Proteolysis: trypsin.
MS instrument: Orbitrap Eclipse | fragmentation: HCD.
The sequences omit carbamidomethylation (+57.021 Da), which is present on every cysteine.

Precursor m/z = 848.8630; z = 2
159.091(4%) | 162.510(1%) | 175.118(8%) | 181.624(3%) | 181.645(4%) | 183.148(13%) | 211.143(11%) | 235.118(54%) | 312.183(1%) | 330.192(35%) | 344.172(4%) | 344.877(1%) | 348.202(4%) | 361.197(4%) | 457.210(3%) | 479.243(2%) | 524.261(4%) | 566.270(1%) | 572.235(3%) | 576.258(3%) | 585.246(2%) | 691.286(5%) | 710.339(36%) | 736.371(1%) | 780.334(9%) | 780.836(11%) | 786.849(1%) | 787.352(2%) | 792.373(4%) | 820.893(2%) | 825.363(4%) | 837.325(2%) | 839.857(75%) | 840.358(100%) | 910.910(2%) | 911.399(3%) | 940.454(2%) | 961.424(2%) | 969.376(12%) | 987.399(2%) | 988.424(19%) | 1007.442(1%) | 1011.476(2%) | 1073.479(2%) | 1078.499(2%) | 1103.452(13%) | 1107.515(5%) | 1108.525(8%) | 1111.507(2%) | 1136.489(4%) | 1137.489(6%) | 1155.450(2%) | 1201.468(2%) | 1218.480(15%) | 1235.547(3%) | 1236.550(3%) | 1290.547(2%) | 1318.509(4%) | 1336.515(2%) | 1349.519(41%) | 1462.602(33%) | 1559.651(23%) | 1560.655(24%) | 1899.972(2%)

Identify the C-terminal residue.
Arginine, R.

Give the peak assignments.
[(175.118, "y1"), (361.197, "y2"), (524.261, "y3"), (710.339, "y4"), (825.363, "y5"), (988.424, "y6"), (1103.452, "y7"), (1218.480, "y8"), (1349.519, "y9"), (1462.602, "y10"), (1559.651, "y11"), (780.334, "y11++"), (235.118, "b2"), (348.202, "b3"), (479.243, "b4"), (1336.515, "b10"), (344.172, "y2-NH3"), (330.192, "b3-H2O"), (576.258, "b5-H2O"), (691.286, "b6-H2O"), (969.376, "b8-H2O"), (1155.450, "b9-H2O"), (1318.509, "b10-H2O"), (839.857, "precursor-H2O++"), (840.358, "precursor-NH3++"), (183.148, "int(PL-CO)"), (211.143, "int(PL)"), (457.210, "int(PLMD)"), (572.235, "int(PLMDD)"), (159.091, "immonium W"), (780.836, "y11++ isotope"), (1560.655, "y11 isotope")]

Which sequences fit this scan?
  HPLMDDYDWYWR (near certain)

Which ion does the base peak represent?
The signal at m/z 840.358 corresponds to precursor-NH3++, namely the whole peptide after loss of ammonia.

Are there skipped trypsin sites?
None.